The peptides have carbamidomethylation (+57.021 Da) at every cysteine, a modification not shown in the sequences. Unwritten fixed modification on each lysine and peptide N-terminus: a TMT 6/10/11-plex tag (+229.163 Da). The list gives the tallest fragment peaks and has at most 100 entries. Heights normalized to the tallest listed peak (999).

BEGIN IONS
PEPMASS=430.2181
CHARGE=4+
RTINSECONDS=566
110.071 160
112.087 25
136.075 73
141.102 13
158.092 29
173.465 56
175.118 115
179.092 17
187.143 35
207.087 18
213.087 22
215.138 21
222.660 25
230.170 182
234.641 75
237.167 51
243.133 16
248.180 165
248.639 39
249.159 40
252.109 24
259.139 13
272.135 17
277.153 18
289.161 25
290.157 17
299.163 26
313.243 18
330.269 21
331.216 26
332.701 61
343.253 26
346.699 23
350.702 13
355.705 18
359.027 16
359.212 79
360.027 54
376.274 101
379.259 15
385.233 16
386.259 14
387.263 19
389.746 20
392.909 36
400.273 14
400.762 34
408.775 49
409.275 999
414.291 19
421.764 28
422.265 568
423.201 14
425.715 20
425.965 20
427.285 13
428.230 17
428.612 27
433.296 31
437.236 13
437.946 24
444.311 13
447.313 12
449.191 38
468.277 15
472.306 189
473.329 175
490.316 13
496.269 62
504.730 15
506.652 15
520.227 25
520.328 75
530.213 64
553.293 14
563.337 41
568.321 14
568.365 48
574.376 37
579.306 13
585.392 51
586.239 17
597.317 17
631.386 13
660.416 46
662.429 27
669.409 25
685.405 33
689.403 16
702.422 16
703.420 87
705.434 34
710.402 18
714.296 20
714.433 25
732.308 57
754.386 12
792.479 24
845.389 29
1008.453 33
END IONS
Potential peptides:
  M[+15.9949]PQNEYIERHR - fairly high
PTMs: oxidation on M1
Precursor mass error: -7.9 ppm
Cleavages seen: 5 of 10
Protein: Ribosome biogenesis protein NSA2 homolog (CTHT_0009080, G0S081)
Protein's organism: Chaetomium thermophilum
Precursor neutral mass: 1716.843 Da
Peak identities: 230.170: intact tag | 110.071: imm H | 175.118: y1 | 234.641: y3++ | 136.075: imm Y | 1008.453: b6 | 158.092: y1-NH3 | 299.163: y4++ | 112.087: imm R-NH3 | 346.699: y5-H2O++ | 425.965: precursor-NH3++++ | 425.715: precursor-H2O++++ | 355.705: y5++ | 710.402: y5 | 597.317: y4 | 290.157: y4-H2O++ | 428.230: y6-H2O++ | 468.277: y3 | 437.236: y6++ | 579.306: y4-H2O

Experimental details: Organism of origin: Thermochaetoides thermophila. Experimental condition: strain: CGMCC 3.17990; material: mycelium; medium: CCM medium; time: 3 days growth; temperature: 30, 50 and 55 °C mixed in one TMT set; fraction: 18. Protein cleavage by trypsin. For these measurements the instrument was Q Exactive Plus and fragmentation was done by HCD.